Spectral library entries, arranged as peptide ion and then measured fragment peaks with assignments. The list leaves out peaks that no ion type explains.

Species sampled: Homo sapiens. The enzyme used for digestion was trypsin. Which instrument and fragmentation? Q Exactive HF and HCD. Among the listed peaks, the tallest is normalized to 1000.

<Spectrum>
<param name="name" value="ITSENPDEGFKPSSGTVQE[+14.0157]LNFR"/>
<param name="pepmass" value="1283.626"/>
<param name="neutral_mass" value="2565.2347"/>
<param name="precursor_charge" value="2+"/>
<mz_array>120.081 175.119 187.144 197.129 213.088 215.140 217.082 276.171 284.160 302.098 322.188 331.126 342.132 399.152 413.204 419.204 432.173 436.232 456.170 528.222 545.261 546.218 549.320 674.315 692.370 738.892 757.337 820.434 868.365 886.375 905.469 919.498 943.412 1002.489 1003.005 1011.504 1020.544 1068.538 1072.459 1077.565 1090.474 1164.609 1176.559 1218.571 1251.635 1274.642 1275.128 1330.674 1331.681 1348.690 1459.777 1476.785 1623.848 1680.882 1809.917 2022.019</mz_array>
<intensity_array>29 70 14 15 64 15 36 13 31 14 48 55 92 64 25 15 38 89 14 34 51 89 59 123 63 25 16 98 13 30 50 41 16 50 16 154 15 16 26 62 31 64 33 30 70 27 69 56 67 1000 16 150 39 129 54 81</intensity_array>
<label>"immonium F" "y1" "a2" "b2-H2O" "internal PD" "b2" "internal SE" "internal FK" "b3-H2O" "internal DEG" "y2" "internal SEN" "internal PDE" "internal PDEG" "b4-H2O" "y3-NH3" "internal TSEN" "y3" "internal ENPD" "b5-NH3" "b5" "internal PDEGF" "y4" "internal PDEGFK" "y5" "y13(2+)" "b7" "y6" "b8-H2O" "b8" "y16(2+)" "y7" "b9" "y18-H2O(2+)" "y18-NH3(2+)" "y18(2+)" "y8" "y19(2+)" "b10-H2O" "y9" "b10" "y10" "y21(2+)" "b11" "y11" "parent-H2O(2+)" "parent-NH3(2+)" "y12-H2O" "y12-NH3" "y12" "y13-NH3" "y13" "y14" "y15" "y16" "y18"</label>
</Spectrum>
Probability correct: 90%